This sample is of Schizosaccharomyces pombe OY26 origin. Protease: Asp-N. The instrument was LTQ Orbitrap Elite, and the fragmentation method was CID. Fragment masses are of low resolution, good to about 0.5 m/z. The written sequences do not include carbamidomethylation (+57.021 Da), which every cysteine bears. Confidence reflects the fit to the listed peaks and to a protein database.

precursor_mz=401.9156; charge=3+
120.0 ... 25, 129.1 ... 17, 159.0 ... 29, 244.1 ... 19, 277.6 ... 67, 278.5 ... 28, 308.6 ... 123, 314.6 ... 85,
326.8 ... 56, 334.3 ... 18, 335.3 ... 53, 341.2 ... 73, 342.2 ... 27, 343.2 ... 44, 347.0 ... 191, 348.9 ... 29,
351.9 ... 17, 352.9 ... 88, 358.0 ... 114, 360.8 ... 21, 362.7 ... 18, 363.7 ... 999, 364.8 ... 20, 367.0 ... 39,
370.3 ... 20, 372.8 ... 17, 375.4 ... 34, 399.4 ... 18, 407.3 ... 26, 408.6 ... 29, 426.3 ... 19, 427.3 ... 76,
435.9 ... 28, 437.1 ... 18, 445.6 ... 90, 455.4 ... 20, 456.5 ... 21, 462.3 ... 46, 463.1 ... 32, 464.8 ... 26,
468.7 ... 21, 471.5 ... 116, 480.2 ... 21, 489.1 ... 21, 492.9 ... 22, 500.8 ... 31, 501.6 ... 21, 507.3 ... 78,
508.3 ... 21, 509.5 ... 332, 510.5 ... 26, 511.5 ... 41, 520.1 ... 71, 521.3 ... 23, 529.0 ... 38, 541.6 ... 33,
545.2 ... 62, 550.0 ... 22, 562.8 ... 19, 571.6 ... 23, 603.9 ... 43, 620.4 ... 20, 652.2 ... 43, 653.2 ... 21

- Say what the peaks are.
  y4 at 507.3; y7²⁺ +RLI at 445.6; y8²⁺ +K at 509.5; y9³⁺ +A at 363.7; b4 at 471.5; b9³⁺ at 347.0; y4 13C at 508.3

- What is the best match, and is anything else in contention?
  DAKRLIGRKF
How sure: 99%

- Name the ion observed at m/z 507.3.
  m/z 507.3 = y4; the last 4 residues (GRKF), charge 1+.

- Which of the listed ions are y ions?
  y4, y7, y8 and y9.